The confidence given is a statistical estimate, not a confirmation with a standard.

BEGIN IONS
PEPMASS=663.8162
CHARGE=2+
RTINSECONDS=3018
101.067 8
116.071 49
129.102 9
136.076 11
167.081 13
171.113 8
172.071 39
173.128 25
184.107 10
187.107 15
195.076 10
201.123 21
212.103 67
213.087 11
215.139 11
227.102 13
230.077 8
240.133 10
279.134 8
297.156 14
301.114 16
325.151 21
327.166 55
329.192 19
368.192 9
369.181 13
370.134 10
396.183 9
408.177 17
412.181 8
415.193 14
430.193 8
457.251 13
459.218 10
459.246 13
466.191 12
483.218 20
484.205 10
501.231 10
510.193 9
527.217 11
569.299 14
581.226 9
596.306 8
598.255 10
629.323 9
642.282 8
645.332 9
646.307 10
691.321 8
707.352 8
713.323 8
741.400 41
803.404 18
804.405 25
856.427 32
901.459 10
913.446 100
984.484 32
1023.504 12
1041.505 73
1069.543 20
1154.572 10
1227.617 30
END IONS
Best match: SLNDALAGSGNPNP - 99%
Modifications: none | Precursor mass error: -2.5 ppm | Share of listed intensity explained: 29% | Backbone bonds with an ion: 7 of 13 | Taxon: Mus musculus
Fragment annotation:
116.071 y1
327.166 y3
642.282 y7
713.323 y8
201.123 b2
430.193 b4
501.231 b5
212.103 y2-H2O
213.087 y2-NH3
297.156 b3-H2O
412.181 b4-H2O
483.218 b5-H2O
484.205 b5-NH3
596.306 b6-H2O
173.128 a2
301.114 internal NDA

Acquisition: The sample derives from Mus musculus. Take into account that no protease digestion was applied to these peptides. Spectra were acquired on Q Exactive.